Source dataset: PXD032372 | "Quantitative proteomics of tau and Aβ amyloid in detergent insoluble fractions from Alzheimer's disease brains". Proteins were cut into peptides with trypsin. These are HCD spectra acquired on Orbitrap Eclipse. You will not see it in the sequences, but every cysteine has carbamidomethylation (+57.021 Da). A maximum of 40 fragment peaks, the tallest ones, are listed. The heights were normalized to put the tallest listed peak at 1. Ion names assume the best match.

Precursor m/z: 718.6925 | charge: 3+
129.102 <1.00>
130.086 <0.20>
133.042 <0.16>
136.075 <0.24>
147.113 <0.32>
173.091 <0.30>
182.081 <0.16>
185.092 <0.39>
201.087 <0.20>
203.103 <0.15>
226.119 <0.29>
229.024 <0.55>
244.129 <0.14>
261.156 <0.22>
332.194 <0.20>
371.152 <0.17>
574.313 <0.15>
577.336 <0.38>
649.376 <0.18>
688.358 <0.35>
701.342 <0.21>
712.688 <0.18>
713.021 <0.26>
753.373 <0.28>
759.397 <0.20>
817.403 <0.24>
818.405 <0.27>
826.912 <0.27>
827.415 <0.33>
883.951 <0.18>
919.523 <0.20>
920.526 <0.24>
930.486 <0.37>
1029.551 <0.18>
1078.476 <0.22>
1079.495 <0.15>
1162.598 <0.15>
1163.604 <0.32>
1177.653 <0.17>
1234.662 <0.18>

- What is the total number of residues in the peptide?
  The peptide has 19 residues.

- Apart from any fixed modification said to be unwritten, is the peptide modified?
  No reportable modification.

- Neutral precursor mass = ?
  2153.056 Da, i.e. (m/z − 1.00728) × 3.

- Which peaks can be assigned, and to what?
  y1 +K at 147.113; y2 +N at 261.156; y3 +A at 332.194; y5 +EL at 574.313; y6 +N at 688.358; y7 +E at 817.403; y8 +L at 930.486; y14(2+) at 826.912; b2 +EA at 201.087; y1-H2O at 129.102; y1-NH3 at 130.086; y2-NH3 at 244.129; y14-NH3(2+) at 818.405; b4-H2O at 371.152; b10-H2O at 1078.476; a2 at 173.091; prec-H2O(3+) at 712.688; prec-NH3(3+) at 713.021; y14(2+) M+1 at 827.415

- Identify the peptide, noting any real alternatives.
  EATSIHDLNDKLENELANK
Probability correct: 99%

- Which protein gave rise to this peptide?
  Liprin-alpha-4 (PPFIA4, O75335), residues 311 to 329.

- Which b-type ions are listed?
  b2.

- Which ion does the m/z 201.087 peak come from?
  You are looking at b2 at m/z 201.087, which corresponds to the first 2 residues (EA), charge 1+.